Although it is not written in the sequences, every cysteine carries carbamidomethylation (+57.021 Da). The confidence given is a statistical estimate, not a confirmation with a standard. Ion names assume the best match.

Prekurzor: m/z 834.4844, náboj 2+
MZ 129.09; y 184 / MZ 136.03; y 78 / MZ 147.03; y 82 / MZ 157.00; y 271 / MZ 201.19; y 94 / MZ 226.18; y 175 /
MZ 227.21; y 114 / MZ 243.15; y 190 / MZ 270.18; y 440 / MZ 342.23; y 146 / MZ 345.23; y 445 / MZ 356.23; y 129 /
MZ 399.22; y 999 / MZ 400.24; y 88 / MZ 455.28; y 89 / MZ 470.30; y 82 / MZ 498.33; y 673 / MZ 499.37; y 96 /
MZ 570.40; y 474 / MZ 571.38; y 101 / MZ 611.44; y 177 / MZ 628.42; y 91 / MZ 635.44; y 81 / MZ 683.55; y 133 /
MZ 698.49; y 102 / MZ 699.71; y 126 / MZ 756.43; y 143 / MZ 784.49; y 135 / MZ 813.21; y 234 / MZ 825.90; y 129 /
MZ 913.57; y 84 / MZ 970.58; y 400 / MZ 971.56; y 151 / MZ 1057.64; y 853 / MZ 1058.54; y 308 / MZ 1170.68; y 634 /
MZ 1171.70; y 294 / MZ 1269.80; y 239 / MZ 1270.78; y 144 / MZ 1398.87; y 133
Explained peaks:
129.09 a1 or y1-H2O
147.03 y1
157.00 b1
270.18 b2
345.23 y3
399.22 b3
400.24 b3 M+1
455.28 y4-H2O
470.30 a4
498.33 b4
499.37 b4 M+1
570.40 y5
571.38 y5 M+1
611.44 b5
635.44 y12++
683.55 y6
698.49 b6
756.43 y14++
784.49 y7
913.57 y8
970.58 y9
971.56 y9 M+1
1057.64 y10
1058.54 y10 M+1
1170.68 y11
1171.70 y11 M+1
1269.80 y12
1270.78 y12 M+1
1398.87 y13
Top candidate: [Carbamyl]-LLEVLSGETLPKPTK
Posterior probability: 90%
Mods: carbamylation on the N-terminus | Elemental formula: C75H130N18O24 | Calculated monoisotopic mass: 1666.9505 Da | Intensity explained: 84% | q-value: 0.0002 | Protein match: Spectrin beta chain (Sptbn2, Q68FG2) | Precursor neutral mass: 1666.954 Da | Residues the ladder does not order: P11-K12, P13-T14

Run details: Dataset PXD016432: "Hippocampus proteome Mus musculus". The sample originates from Mus musculus. Digestion enzyme: trypsin. Spectra from Orbitrap Fusion ETD, fragmentation method HCD. Fragment tolerance: 0.5 m/z.